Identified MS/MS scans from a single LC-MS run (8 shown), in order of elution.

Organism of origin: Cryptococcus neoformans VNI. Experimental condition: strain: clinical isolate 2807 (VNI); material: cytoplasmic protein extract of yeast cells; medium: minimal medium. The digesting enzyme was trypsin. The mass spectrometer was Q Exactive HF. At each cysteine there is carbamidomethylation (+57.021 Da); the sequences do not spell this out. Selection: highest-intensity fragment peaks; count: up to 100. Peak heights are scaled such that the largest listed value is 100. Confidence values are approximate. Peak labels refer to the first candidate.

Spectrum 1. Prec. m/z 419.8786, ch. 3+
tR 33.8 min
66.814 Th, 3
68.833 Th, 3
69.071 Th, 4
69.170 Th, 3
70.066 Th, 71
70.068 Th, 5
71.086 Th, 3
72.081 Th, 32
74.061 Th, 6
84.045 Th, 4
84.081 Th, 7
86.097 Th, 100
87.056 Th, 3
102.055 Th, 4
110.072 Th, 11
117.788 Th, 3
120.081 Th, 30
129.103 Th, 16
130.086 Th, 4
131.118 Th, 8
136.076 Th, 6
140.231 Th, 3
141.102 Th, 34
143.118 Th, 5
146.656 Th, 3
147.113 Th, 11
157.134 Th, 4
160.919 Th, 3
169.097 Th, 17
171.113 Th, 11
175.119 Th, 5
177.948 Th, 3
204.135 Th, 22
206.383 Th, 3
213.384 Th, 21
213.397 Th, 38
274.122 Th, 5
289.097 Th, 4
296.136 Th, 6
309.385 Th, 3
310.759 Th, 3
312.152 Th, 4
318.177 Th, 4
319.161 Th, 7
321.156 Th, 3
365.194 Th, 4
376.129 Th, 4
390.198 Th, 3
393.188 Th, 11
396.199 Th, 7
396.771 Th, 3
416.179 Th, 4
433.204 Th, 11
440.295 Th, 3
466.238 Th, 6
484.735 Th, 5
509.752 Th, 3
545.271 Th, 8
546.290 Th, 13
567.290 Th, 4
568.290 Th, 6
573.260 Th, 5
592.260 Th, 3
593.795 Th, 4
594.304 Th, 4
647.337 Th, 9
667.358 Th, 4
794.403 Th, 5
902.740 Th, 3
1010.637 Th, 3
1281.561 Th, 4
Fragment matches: {"immonium P": 70.066, "y1++": 74.061, "immonium K-NH3": 84.081, "immonium L/I": 86.097, "immonium N": 87.056, "immonium H": 110.072, "immonium F": 120.081, "y1-H2O": 129.103, "y1-NH3": 130.086, "a2": 141.102, "y1": 147.113, "b2": 169.097, "y2": 204.135, "int ASH": 296.136, "y3": 319.161, "int PASH": 393.188, "y11+++": 396.199, "y4-NH3": 416.179, "y4": 433.204, "y8++": 466.238, "y9++": 509.752, "y10++": 545.271, "y5": 546.290, "y11++": 593.795, "y6": 647.337, "y7": 794.403}
What it could be:
  APASHFTLNN[Deamidated]GK [90%]
  APASHFTLN[Deamidated]NGK [5%]
Too few site-determining ions to place the modification firmly.
Theoretical neutral mass: 1256.6150 Da
Bond coverage: 11 of 11
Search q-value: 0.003
Organism: Cryptococcus neoformans
Stretches of unproven order: none

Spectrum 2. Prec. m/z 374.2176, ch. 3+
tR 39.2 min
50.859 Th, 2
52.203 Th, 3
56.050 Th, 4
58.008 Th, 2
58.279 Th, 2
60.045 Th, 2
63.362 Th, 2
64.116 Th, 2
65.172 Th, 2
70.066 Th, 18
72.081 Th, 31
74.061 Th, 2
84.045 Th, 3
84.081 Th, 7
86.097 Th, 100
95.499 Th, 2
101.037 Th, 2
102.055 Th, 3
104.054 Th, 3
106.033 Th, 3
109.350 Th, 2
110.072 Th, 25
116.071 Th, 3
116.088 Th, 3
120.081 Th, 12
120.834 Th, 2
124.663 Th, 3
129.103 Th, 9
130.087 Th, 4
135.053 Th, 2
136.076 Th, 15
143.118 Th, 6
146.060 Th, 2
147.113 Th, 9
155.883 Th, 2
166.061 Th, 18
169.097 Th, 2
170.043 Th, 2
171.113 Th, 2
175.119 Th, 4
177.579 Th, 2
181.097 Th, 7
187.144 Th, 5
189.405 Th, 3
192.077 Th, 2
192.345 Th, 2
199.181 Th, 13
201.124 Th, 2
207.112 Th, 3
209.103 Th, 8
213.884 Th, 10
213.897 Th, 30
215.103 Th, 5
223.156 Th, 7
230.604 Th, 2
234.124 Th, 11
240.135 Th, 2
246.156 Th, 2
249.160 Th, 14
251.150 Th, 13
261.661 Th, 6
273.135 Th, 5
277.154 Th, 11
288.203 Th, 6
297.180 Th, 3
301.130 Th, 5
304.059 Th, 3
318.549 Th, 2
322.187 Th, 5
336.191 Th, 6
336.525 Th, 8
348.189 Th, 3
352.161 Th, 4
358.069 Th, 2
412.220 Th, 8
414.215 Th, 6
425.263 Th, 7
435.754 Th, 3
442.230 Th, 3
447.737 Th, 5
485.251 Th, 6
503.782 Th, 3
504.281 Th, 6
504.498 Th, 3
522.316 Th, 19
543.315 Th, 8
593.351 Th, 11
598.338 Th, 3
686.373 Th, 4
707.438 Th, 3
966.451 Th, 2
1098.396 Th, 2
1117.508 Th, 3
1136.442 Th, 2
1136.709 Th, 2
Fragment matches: {"immonium P": 70.066, "immonium L/I": 86.097, "immonium H": 110.072, "immonium Y": 136.076, "y1": 175.119, "a2": 223.156, "b2": 251.150, "y4++": 261.661, "y2": 288.203, "y5++": 297.180, "y8+++": 336.191, "y8+++ isotope": 336.525, "int YLA": 348.189, "b3": 414.215, "y3": 425.263, "int HYLA": 485.251, "y8++": 503.782, "y8++ isotope": 504.281, "y4": 522.316, "y5": 593.351, "b5": 598.338}
What it could be:
  IHYLAPHIR as its M+1 isotope [90%]
Theoretical neutral mass: 1118.6349 Da
Bond coverage: 8 of 8
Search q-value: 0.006
Organism: Cryptococcus neoformans
Stretches of unproven order: none

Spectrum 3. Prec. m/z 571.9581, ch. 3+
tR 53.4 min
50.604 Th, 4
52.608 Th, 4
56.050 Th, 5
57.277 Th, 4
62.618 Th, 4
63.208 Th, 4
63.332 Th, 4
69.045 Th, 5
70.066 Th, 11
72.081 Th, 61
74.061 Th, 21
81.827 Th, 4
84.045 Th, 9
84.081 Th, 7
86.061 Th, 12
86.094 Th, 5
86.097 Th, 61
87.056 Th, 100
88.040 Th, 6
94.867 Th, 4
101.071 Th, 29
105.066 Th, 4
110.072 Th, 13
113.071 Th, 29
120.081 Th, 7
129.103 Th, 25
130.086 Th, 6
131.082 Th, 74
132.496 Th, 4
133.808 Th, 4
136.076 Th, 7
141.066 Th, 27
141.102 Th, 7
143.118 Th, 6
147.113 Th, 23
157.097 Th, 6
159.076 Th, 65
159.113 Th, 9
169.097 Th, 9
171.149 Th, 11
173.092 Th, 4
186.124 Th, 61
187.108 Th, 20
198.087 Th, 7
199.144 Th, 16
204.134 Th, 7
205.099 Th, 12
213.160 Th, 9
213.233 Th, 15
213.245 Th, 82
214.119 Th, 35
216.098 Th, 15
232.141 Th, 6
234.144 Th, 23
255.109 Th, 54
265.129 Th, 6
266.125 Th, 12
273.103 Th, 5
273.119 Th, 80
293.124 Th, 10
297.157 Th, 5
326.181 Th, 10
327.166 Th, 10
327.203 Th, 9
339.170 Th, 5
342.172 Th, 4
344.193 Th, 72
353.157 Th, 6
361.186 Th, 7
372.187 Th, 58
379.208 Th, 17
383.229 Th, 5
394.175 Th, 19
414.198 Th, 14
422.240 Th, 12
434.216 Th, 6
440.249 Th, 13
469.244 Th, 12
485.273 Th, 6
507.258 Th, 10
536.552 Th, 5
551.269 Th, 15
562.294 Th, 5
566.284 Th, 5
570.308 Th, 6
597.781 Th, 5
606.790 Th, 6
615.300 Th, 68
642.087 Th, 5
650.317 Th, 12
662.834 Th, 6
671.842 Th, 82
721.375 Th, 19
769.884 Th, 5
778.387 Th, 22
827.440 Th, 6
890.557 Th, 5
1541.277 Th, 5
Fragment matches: {"immonium V": 72.081, "y1++": 74.061, "immonium Q-NH3": 84.045, "immonium K-NH3": 84.081, "immonium L/I": 86.097, "immonium N": 87.056, "immonium Q": 101.071, "immonium H": 110.072, "y1-H2O": 129.103, "y1-NH3": 130.086, "a2": 131.082, "b2-H2O": 141.066, "y1": 147.113, "b2": 159.076, "int SV-CO": 159.113, "int SV-H2O": 169.097, "int NV-CO": 186.124, "int SV": 187.108, "int TN-H2O": 198.087, "int VI": 213.160, "int NV": 214.119, "int TN": 216.098, "y2": 234.144, "b3-H2O": 255.109, "int GAH": 266.125, "b3": 273.119, "int NVI": 327.203, "a4": 344.193, "int GAHS": 353.157, "b4": 372.187, "int IGAH": 379.208, "y3": 394.175, "b5": 485.273, "y4": 507.258, "y9++": 551.269, "parent-NH3+++": 566.284, "y11-NH3++": 606.790, "y11++": 615.300, "y5": 650.317, "y12-H2O++": 662.834, "y12++": 671.842, "y13++": 721.375, "y14-NH3++": 769.884}
What it could be:
  GTNVIGAHSVQE[Methyl]LCSK [90%]
Theoretical neutral mass: 1712.8516 Da
Bond coverage: 10 of 15
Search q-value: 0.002
Stretches of unproven order: G1-T2, G6-A7, H8-Q11

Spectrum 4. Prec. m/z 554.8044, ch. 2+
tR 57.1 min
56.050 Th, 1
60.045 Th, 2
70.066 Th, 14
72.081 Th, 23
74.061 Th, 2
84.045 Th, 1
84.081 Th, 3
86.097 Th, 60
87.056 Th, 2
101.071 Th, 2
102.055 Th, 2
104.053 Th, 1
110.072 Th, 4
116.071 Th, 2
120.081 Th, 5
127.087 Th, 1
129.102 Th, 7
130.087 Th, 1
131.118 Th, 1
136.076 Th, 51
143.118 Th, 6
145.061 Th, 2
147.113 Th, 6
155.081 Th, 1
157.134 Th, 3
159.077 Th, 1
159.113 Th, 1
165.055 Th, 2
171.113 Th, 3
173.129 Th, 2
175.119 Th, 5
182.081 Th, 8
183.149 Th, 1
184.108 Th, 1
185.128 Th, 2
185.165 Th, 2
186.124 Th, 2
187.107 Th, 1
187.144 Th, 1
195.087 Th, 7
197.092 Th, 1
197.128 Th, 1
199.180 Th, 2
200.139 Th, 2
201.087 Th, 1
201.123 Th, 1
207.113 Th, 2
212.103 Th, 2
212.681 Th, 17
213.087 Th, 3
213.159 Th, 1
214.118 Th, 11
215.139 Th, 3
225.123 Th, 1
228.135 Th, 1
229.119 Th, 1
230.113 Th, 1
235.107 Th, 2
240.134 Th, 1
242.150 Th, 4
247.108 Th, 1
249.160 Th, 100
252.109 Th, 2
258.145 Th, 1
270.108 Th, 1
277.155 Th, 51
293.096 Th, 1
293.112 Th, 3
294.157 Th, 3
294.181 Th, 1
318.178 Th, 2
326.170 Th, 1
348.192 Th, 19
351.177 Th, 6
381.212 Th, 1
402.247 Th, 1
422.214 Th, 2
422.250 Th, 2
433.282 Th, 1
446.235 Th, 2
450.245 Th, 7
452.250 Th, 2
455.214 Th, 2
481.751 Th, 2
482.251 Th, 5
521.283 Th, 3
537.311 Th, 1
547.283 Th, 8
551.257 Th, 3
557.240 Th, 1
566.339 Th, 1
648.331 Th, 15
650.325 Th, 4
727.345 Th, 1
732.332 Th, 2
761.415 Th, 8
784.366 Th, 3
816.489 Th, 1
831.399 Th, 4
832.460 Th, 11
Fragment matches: {"immonium T": 74.061, "immonium Q-NH3": 84.045, "immonium L/I": 86.097, "immonium Q": 101.071, "immonium Y": 136.076, "int AL-CO": 157.134, "y1": 175.119, "int AL": 185.128, "int LT-CO": 187.144, "int LT-H2O": 197.128, "int YA-CO": 207.113, "int TQ-H2O": 212.103, "int LT": 215.139, "int TQ": 230.113, "int YA": 235.107, "a2": 249.160, "b2": 277.155, "y2": 318.178, "b3": 348.192, "y6++": 381.212, "y3": 446.235, "y4": 547.283, "y5": 648.331, "y6": 761.415, "y7": 832.460}
What it could be:
  LYALTTQE[Methyl]R [90%]
Theoretical neutral mass: 1107.5924 Da
Bond coverage: 7 of 8
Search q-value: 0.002
Organism: Cryptococcus neoformans
Stretches of unproven order: L1-Y2

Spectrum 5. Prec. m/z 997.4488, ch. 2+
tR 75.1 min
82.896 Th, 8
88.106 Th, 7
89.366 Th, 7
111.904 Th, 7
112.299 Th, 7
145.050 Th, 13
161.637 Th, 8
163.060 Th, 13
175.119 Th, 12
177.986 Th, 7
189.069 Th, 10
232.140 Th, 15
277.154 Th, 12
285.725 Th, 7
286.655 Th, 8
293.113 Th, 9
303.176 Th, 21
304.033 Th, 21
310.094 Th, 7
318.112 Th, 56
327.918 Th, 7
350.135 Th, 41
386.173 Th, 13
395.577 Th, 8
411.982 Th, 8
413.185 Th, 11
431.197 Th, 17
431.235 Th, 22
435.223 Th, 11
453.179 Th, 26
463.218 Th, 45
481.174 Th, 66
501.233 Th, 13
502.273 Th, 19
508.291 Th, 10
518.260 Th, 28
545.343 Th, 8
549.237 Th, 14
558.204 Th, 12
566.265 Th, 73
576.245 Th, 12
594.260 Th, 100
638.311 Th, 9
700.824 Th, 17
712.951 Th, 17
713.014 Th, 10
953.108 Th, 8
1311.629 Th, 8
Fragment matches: {"y1": 175.119, "b2": 189.069, "y2": 232.140, "y3": 303.176, "b3": 318.112, "int GEY": 350.135, "y4": 431.235, "a4": 453.179, "int GEYL": 463.218, "b4": 481.174, "y5": 502.273, "int PEDTD": 558.204, "a5": 566.265, "b5-H2O": 576.245, "b5": 594.260, "y14++": 700.824}
What it could be:
  MGEYLPEDTDGGNLAQAGR [99%]
Theoretical neutral mass: 1992.8847 Da
Bond coverage: 9 of 18
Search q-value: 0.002
Organism: Cryptococcus neoformans
Stretches of unproven order: M1-G2, P6-L14

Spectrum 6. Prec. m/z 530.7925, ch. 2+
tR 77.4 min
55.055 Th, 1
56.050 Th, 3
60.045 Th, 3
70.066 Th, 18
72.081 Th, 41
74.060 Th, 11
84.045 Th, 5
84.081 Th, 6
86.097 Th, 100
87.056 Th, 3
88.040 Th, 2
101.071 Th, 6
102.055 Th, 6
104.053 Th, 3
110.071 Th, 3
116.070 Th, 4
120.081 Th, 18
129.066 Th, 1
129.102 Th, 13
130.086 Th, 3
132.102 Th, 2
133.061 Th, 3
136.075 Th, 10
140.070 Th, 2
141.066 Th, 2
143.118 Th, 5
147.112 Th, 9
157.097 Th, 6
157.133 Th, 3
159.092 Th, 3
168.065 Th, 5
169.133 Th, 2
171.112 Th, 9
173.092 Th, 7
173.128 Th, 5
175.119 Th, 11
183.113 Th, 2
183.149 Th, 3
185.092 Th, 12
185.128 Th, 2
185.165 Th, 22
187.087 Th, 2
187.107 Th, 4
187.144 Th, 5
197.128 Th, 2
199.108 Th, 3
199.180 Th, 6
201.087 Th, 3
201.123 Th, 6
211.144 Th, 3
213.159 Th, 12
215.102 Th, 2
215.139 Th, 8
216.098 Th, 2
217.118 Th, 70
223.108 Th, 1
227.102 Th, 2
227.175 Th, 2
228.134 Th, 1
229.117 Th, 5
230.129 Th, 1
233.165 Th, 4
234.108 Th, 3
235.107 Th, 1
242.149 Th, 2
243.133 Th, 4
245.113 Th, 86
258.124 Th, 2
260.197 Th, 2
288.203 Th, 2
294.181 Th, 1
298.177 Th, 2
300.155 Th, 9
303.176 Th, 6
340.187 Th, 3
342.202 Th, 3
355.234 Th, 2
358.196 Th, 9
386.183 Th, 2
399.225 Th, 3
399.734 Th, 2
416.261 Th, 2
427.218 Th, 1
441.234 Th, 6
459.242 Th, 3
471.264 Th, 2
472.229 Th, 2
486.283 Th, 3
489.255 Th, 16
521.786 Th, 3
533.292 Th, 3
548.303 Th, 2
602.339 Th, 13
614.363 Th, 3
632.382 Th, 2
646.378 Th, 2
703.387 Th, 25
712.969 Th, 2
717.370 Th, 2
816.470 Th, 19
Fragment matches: {"a1": 74.060, "immonium Q-NH3": 84.045, "immonium L/I": 86.097, "immonium Q": 101.071, "immonium W": 159.092, "y1": 175.119, "int LT-CO": 187.144, "int LT-H2O": 197.128, "int LT": 215.139, "a2": 217.118, "b2-H2O": 227.102, "b2": 245.113, "y2": 303.176, "b3-H2O": 340.187, "b3": 358.196, "y6-H2O++": 399.734, "b4-H2O": 441.234, "b4": 459.242, "y7-H2O++": 471.264, "y3-NH3": 472.229, "y3": 489.255, "parent-H2O++": 521.786, "y4": 602.339, "y5": 703.387, "y6": 816.470}
What it could be:
  TE[Methyl]LTIWQR [90%]
Theoretical neutral mass: 1059.5713 Da
Bond coverage: 6 of 7
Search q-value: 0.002
Organism: Cryptococcus neoformans
Stretches of unproven order: T1-E2

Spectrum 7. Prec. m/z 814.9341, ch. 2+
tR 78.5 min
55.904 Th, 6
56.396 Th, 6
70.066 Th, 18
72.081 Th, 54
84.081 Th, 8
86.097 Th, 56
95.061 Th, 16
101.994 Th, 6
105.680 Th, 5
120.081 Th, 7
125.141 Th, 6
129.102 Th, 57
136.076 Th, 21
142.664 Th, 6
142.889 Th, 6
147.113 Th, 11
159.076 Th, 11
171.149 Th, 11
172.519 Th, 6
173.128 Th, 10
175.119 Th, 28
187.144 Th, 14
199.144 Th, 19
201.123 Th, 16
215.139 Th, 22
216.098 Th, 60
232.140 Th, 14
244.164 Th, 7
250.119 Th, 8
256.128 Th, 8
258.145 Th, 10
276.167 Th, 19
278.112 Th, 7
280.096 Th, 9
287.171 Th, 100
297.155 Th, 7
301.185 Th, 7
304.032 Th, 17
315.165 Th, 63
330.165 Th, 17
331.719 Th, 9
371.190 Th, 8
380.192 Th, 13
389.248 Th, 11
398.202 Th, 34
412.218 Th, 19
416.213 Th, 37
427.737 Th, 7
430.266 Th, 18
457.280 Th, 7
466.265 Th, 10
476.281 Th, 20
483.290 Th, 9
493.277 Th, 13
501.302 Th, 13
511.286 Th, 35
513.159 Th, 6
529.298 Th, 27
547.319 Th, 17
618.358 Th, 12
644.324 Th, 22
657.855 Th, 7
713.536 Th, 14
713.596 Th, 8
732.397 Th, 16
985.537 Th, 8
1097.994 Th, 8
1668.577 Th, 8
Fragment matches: {"immonium P": 70.066, "immonium V": 72.081, "immonium L/I": 86.097, "b2": 159.076, "int VT-CO": 173.128, "y1": 175.119, "int TL-CO": 187.144, "int VT": 201.123, "int TL": 215.139, "b3": 216.098, "int GVT": 258.145, "y2": 276.167, "a4": 287.171, "b4-H2O": 297.155, "b4": 315.165, "int TLD": 330.165, "y3": 389.248, "b5-H2O": 398.202, "b5": 416.213, "y4": 476.281, "y10++": 493.277, "a6": 501.302, "b6-H2O": 511.286, "b6": 529.298, "y5": 547.319, "y6": 618.358, "b7": 644.324, "y13++": 657.855, "y7": 732.397, "y10": 985.537}
What it could be:
  SAGVTLDGPVNAASLTR [99%]
Theoretical neutral mass: 1627.8529 Da
Bond coverage: 13 of 16
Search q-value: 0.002
Organism: Cryptococcus neoformans
Stretches of unproven order: S1-A2, G8-V10

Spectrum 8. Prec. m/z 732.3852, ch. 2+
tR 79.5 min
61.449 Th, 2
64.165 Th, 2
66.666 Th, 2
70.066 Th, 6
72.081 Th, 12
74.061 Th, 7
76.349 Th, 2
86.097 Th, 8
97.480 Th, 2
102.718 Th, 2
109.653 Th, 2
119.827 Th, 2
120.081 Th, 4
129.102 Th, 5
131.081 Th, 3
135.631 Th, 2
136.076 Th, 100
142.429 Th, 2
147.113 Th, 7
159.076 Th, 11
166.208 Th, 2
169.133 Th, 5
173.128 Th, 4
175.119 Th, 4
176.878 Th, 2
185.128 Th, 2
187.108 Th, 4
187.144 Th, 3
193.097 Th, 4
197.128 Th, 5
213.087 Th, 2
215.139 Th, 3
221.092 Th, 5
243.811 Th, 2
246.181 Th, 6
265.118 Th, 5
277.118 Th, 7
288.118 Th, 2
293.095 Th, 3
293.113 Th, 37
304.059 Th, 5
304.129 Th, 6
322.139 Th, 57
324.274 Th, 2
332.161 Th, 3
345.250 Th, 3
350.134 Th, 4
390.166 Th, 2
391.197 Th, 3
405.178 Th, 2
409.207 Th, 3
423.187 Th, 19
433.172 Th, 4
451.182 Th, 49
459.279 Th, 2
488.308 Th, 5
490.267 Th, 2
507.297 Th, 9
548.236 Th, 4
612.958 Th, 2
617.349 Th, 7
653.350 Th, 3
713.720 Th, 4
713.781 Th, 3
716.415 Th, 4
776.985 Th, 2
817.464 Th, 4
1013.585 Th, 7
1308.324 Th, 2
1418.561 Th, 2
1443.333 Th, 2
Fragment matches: {"immonium P": 70.066, "immonium V": 72.081, "a1": 74.061, "y1-H2O": 129.102, "a2": 131.081, "immonium Y": 136.076, "y1": 147.113, "b2": 159.076, "int PV-CO": 169.133, "int GY-CO": 193.097, "int PV": 197.128, "int GY": 221.092, "y2": 246.181, "int YE-CO": 265.118, "int YE": 293.113, "b3-H2O": 304.129, "b3": 322.139, "y3": 345.250, "int GYE": 350.134, "int YEP": 390.166, "a4": 423.187, "b4-H2O": 433.172, "b4": 451.182, "y4": 488.308, "y9++": 507.297, "b5": 548.236, "y5": 617.349, "y11++": 653.350, "y6": 716.415, "y7": 817.464, "y9": 1013.585}
What it could be:
  TGYEPVTVEE[Methyl]VVK [85%]
  something unlisted [15%]
Theoretical neutral mass: 1462.7555 Da
Bond coverage: 11 of 12
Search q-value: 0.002
Organism: Cryptococcus neoformans
Stretches of unproven order: T1-G2